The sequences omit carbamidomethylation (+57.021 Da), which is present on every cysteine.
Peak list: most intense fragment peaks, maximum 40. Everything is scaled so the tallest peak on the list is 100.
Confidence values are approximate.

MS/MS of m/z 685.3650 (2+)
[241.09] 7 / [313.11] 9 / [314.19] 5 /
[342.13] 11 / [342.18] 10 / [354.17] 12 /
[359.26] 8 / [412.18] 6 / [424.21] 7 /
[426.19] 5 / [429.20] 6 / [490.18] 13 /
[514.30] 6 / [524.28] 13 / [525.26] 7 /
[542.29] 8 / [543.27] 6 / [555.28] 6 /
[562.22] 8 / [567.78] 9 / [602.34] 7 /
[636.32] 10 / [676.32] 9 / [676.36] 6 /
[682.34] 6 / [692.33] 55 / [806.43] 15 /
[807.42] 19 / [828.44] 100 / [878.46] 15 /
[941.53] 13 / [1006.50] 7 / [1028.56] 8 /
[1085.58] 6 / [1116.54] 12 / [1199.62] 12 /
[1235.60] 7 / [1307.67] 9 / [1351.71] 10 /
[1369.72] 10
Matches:
1. AVNGSLPEDGALVK (prob. 0.99)
Modified residues: none
Monoisotopic mass: 1368.7249 Da
Error: -6.9 ppm
Intensity explained: 46%
Bond coverage: 7 of 13
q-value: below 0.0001
Annotation: 342.18 b4, 359.26 y3, 412.18 b5-NH3, 429.20 b5, 514.30 a6, 524.28 b6-H2O, 525.26 b6-NH3, 542.29 b6, 602.34 y6, 676.36 p-H2O²⁺, 828.44 y8, 941.53 y9, 1028.56 y10, 1085.58 y11, 1199.62 y12, 1369.72 p

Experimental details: The sample was digested using trypsin.